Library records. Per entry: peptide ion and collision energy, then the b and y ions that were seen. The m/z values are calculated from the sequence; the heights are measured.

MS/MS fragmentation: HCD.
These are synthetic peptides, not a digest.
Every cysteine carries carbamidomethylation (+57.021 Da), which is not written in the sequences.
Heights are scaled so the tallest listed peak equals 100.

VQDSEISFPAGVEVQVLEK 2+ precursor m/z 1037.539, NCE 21
147.113 2 = y1
228.134 6 = b2
276.155 4 = y2
343.161 5 = b3
389.239 8 = y3
430.193 2 = b4
488.308 4 = y4
559.236 14 = b5
616.366 5 = y5
672.320 18 = b6
715.435 3 = y6
759.352 8 = b7
844.477 8 = y7
906.420 26 = b8
923.975 1 = y17^2
943.546 2 = y8
988.005 1 = y18^2
1000.567 8 = y9
1071.604 3 = y10
1074.510 2 = b10
1168.657 100 = y11
1230.600 2 = b12
1315.726 17 = y12
1402.758 32 = y13
1458.711 1 = b14
1515.842 9 = y14
1644.884 2 = y15
1685.838 2 = b16
1731.916 1 = y16
1846.943 2 = y17

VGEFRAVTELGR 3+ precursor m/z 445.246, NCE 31
157.097 3 = b2
175.119 3 = y1
232.140 2 = y2
345.224 8 = y3
451.264 1 = y8^2
474.267 4 = y4
524.799 23 = y9^2
575.315 7 = y5
580.309 3 = b11^2
589.309 16 = b5
617.831 100 = y11^2
660.346 3 = b6
674.383 2 = y6
745.420 4 = y7

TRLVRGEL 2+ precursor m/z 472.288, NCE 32
132.102 30 = y1
258.156 17 = b2
261.145 2 = y2
313.708 34 = b5^2
342.219 10 = b6^2
371.240 8 = b3
406.741 62 = b7^2
421.764 14 = y7^2
470.309 38 = b4
474.267 14 = y4
573.336 45 = y5
686.420 100 = y6

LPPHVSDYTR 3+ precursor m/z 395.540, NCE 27
175.119 6 = y1
211.144 7 = b2
276.167 4 = y2
370.682 1 = y6^2
439.212 64 = y7^2
445.256 4 = b4
487.738 72 = y8^2
536.265 100 = y9^2
554.257 10 = y4
641.289 40 = y5
740.357 36 = y6
877.416 11 = y7
974.469 5 = y8

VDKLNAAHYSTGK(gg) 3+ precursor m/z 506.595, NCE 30
215.103 61 = b2
261.156 100 = y1
318.177 41 = y2
343.198 21 = b3
419.225 14 = y3
425.233 82 = b8^2
456.282 49 = b4
474.730 24 = y8^2
506.257 44 = y4
506.764 58 = b9^2
550.280 33 = b10^2
570.325 14 = b5
588.294 22 = y10^2
600.804 24 = b11^2
629.315 57 = b12^2
641.362 25 = b6
652.341 37 = y11^2
669.320 18 = y5
709.855 24 = y12^2
712.399 46 = b7
806.379 8 = y6
849.458 28 = b8
948.453 39 = y8
1012.521 7 = b9
1099.553 7 = b10

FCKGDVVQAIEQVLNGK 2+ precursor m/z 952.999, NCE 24
147.113 9 = y1
204.134 29 = y2
308.106 57 = b2
318.177 54 = y3
431.261 57 = y4
436.201 26 = b3
493.223 14 = b4
530.330 24 = y5
608.250 38 = b5
658.388 20 = y6
688.337 9 = b12^2
707.318 52 = b6
737.872 9 = b13^2
787.431 58 = y7
799.449 100 = y15^2
806.387 71 = b7
851.435 9 = b15^2
879.464 30 = y16^2
879.946 23 = b16^2
900.515 30 = y8
934.445 37 = b8
971.552 69 = y9
1005.482 29 = b9
1099.611 75 = y10
1118.566 46 = b10
1198.679 66 = y11
1247.609 18 = b11
1297.747 24 = y12
1375.667 9 = b12
1469.796 54 = y14
1474.736 38 = b13
1587.820 23 = b14
1597.891 8 = y15

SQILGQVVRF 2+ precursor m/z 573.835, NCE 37
166.086 6 = y1
216.098 100 = b2
322.187 7 = y2
329.182 16 = b3
421.256 5 = y3
520.324 5 = y4
648.383 7 = y5
705.404 67 = y6
818.488 71 = y7
931.572 47 = y8

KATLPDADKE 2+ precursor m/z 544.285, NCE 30
148.060 14 = y1
200.139 24 = b2
276.155 33 = y2
301.187 11 = b3
391.182 9 = y3
414.271 47 = b4
462.219 24 = y4
470.759 5 = b9^2
577.246 6 = y5
626.351 14 = b6
674.299 100 = y6
697.388 12 = b7
787.383 20 = y7
812.415 52 = b8
888.431 48 = y8
940.510 8 = b9
959.468 42 = y9

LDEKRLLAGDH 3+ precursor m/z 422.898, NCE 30
156.077 65 = y1
229.118 14 = b2
271.104 5 = y2
328.125 11 = y3
391.219 9 = y7^2
399.162 23 = y4
455.267 24 = y8^2
512.246 4 = y5
519.788 46 = y9^2
577.302 100 = y10^2
755.441 7 = b6

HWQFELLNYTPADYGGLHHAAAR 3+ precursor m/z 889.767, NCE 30
175.119 13 = y1
246.156 6 = y2
317.193 11 = y3
324.146 74 = b2
331.678 6 = y6^2
388.230 26 = y4
416.730 4 = y8^2
445.241 11 = y9^2
452.204 15 = b3
477.745 7 = b7^2
525.289 30 = y5
526.773 32 = y10^2
534.767 4 = b8^2
584.286 12 = y11^2
599.273 13 = b4
616.298 13 = b9^2
662.348 21 = y6
666.822 6 = b10^2
668.331 100 = y13^2
718.855 19 = y14^2
728.315 28 = b5
800.387 7 = y15^2
832.454 13 = y8
841.399 47 = b6
857.408 11 = y16^2
889.475 30 = y9
913.950 6 = y17^2
954.483 34 = b7
970.492 11 = y18^2
1052.538 37 = y10
1068.526 42 = b8
1108.548 5 = y20^2
1167.565 20 = y11
1231.589 16 = b9
1238.603 7 = y12
1332.637 14 = b10
1335.655 96 = y13
1436.703 6 = y14

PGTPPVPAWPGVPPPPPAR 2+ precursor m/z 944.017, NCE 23
175.119 1 = y1
256.129 2 = b3
353.182 2 = b4
440.262 1 = y4
537.314 2 = y5
549.303 53 = b6
634.367 4 = y6
646.356 1 = b7
669.870 2 = y13^2
717.393 6 = b8
731.420 80 = y7
816.456 100 = y16^2
866.980 6 = y17^2
903.472 25 = b9
984.562 34 = y10
1156.615 51 = b12
1170.642 6 = y11
1338.732 49 = y13

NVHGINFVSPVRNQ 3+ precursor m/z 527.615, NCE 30
147.076 26 = y1
214.119 2 = b2
307.174 28 = y5^2
318.167 3 = b6^2
350.690 13 = y6^2
351.178 6 = b3
391.701 7 = b7^2
408.199 4 = b4
417.220 4 = y3
484.751 4 = b9^2
516.289 9 = y4
521.283 8 = b5
613.342 65 = y5
635.326 22 = b6
700.374 100 = y6
717.884 4 = b13^2
733.897 2 = y13^2
782.394 49 = b7
799.442 7 = y7
881.463 5 = b8

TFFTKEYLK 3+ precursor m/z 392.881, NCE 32
147.113 92 = y1
249.123 43 = b2
260.197 33 = y2
340.703 15 = y5^2
391.226 31 = y6^2
396.192 4 = b3
423.260 52 = y3
464.761 54 = y7^2
538.295 12 = y8^2
552.303 63 = y4
680.398 76 = y5
781.445 100 = y6
928.514 16 = y7

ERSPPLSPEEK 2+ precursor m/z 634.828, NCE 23
147.113 24 = y1
276.155 73 = y2
286.151 16 = b2
373.183 22 = b3
497.254 4 = b9^2
502.251 51 = y4
561.775 13 = b10^2
570.306 100 = y10^2
589.283 28 = y5
680.373 29 = b6
767.405 67 = b7
799.420 2 = y7
896.472 18 = y8
983.504 17 = y9
993.500 64 = b9
1122.543 26 = b10